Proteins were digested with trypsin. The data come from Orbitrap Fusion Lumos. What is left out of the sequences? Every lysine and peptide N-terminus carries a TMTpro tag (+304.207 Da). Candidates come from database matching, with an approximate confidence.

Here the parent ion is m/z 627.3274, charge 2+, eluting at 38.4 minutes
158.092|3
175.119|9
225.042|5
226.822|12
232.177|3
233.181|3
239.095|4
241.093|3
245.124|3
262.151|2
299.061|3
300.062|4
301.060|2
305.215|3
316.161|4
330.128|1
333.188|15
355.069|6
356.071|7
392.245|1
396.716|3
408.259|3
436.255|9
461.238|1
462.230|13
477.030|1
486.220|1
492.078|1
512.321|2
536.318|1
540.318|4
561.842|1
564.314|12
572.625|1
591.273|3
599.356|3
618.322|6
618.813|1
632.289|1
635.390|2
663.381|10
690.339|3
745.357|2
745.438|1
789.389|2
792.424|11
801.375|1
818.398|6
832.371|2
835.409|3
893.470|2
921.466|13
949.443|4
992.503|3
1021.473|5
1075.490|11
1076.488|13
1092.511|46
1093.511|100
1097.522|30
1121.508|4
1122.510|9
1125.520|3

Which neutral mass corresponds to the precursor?
Evaluating 2 × (m/z − 1.00728) gives 1252.640 Da.

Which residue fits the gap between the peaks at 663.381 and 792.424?
Subtraction gives 129.043, which matches the residue mass of glutamate (E) (129.043).

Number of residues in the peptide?
Residues: 8.

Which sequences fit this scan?
MQVEEASR (very high)

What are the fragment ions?
175.119 (y1), 262.151 (y2), 333.188 (y3), 462.230 (y4), 591.273 (y5), 690.339 (y6), 818.398 (y7), 436.255 (b1), 564.314 (b2), 663.381 (b3), 792.424 (b4), 921.466 (b5), 992.503 (b6), 158.092 (y1-NH3), 245.124 (y2-NH3), 316.161 (y3-NH3), 801.375 (y7-NH3), 408.259 (a1), 536.318 (a2), 635.390 (a3), 893.470 (a5), 618.322 (p-H2O 2+), 618.813 (p-NH3 2+), 330.128 (internal EEA), 486.220 (internal QVEE), 305.215 (intact tag)

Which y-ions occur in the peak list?
y1, y2, y3, y4, y5, y6 and y7.

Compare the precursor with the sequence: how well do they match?
The m/z should be 627.3276 in theory, so the error is -0.3 ppm.